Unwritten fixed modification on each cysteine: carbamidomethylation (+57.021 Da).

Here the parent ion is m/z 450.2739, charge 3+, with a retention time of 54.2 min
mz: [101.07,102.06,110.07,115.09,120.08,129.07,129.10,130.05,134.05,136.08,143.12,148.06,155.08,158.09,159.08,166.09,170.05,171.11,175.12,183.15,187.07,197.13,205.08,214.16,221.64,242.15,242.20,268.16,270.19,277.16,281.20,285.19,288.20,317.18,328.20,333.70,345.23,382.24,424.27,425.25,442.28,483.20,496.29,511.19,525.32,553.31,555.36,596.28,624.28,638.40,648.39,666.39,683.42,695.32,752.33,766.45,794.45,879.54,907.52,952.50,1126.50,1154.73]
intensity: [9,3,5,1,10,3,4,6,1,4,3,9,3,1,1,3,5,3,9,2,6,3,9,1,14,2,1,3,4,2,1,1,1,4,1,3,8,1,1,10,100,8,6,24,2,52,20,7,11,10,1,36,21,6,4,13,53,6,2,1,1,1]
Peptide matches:
1. RIPEGLQIPGLR - almost certain
PTMs: none
Mass error: +0.9 ppm
Source protein: Vps41 beta-propeller domain-containing protein (SMACR_07507, A0A8S8ZB61)
Protein positions: 1142-1153
Organism: Sordaria macrospora
Interpreted peaks: [(175.12, "y1"), (288.20, "y2"), (345.23, "y3"), (442.28, "y4"), (221.64, "y4²⁺"), (555.36, "y5"), (683.42, "y6"), (270.19, "b2"), (496.29, "b4"), (553.31, "b5"), (277.16, "b5²⁺"), (666.39, "b6"), (333.70, "b6²⁺"), (794.45, "b7"), (158.09, "y1-NH3"), (328.20, "y3-NH3"), (425.25, "y4-NH3"), (242.20, "a2"), (638.40, "a6"), (766.45, "a7"), (143.12, "int(GL-CO)"), (155.08, "int(PG)"), (159.08, "int(EG-CO)"), (171.11, "int(GL)"), (187.07, "int(EG)"), (214.16, "int(LQ-CO)"), (242.15, "int(LQ)"), (268.16, "int(IPG)"), (102.06, "immonium E")]

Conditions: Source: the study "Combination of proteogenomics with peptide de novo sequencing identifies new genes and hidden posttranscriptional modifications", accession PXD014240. Organism of origin: Sordaria macrospora. Sample details: strain: R19027 (wild type); genotype: wild type; genome: PRJNA391581; material: mycelium; time: 7 days; medium: BMM liquid medium; method: trypsin digestion, pH 8. For digestion, trypsin was used.